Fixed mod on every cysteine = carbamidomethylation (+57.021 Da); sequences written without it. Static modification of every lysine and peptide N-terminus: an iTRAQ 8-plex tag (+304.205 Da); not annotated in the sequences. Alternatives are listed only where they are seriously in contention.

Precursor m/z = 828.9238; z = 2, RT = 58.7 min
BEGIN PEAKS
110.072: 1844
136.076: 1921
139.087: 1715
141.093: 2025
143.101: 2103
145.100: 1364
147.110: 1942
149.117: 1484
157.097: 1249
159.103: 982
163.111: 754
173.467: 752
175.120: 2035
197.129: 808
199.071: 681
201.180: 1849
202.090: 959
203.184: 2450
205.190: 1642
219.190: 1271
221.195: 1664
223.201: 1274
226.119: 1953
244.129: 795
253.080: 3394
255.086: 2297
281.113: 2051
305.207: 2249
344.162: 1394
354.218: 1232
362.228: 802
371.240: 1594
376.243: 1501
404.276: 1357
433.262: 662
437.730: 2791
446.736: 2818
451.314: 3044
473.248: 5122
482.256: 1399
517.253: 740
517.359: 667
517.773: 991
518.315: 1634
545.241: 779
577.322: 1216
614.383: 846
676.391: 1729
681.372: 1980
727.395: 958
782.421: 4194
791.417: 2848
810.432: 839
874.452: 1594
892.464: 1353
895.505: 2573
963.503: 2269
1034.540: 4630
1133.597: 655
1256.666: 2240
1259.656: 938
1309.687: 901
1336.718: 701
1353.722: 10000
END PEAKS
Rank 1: GTGGVDTAAVGSVFD
Match confidence: secure, 99%
PTMs: only the fixed ones
Calculated mass: 1655.8309 Da
Neutral mass: 1655.833 Da
Specificity: one end was not made by the enzyme
Labelled peaks: 281.113 [y2], 577.322 [b4], 676.391 [b5], 791.417 [b6], 874.452 [b7-18], 892.464 [b7], 963.503 [b8], 1034.540 [b9], 1133.597 [b10], 1259.656 [b12-18]

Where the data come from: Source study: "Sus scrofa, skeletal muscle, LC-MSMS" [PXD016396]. Sample organism: Sus scrofa domesticus. Recorded for this sample: run type: fraction series; strain: Duroc x Landrace x Large White crossbred; material: longissimus dorsi skeletal muscle; multiplexed diets: control (1.31% lysine), lysine deficiency (0.83% lysine), lysine rescue, pooled reference; fraction: 14. The digest was prepared with trypsin. Instrument = Orbitrap Fusion; fragmentation = HCD.